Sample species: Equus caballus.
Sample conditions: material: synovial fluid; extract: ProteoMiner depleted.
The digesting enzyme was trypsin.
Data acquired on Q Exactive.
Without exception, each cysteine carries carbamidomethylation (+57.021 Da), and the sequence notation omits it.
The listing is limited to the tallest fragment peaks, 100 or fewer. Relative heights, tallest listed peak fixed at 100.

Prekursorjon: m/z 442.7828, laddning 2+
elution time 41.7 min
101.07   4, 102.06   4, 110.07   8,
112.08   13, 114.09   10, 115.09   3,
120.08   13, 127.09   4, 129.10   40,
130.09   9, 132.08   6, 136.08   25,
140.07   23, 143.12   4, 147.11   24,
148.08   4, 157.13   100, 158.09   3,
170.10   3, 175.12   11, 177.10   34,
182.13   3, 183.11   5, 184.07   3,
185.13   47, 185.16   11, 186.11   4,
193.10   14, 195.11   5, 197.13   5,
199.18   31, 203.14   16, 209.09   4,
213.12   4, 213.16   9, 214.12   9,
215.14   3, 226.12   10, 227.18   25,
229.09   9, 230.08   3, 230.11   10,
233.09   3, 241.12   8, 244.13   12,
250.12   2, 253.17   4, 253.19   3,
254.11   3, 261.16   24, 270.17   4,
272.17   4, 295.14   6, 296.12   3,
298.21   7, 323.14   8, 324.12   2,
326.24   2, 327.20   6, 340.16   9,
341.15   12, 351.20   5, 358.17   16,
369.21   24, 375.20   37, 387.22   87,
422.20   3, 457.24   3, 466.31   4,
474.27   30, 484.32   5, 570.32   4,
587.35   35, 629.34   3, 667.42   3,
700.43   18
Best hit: ALILVNNK, almost certain, 99%
Error: +2.2 ppm
From protein: Decorin (DCN, O46542)
Position in protein: 110-117
Organism: Equus caballus
Neutral mass: 883.551 Da
Residues the ladder does not order: A1-L2
Peaks accounted for:
  129.10 y1-18
  130.09 y1-17
  147.11 y1
  157.13 a2
  185.13 b2
  244.13 y2-17
  261.16 y2
  298.21 b3
  326.24 int. ILV
  327.20 int. LVN
  358.17 y3-17
  375.20 y3
  457.24 y4-17
  474.27 y4
  570.32 y5-17
  587.35 y5
  700.43 y6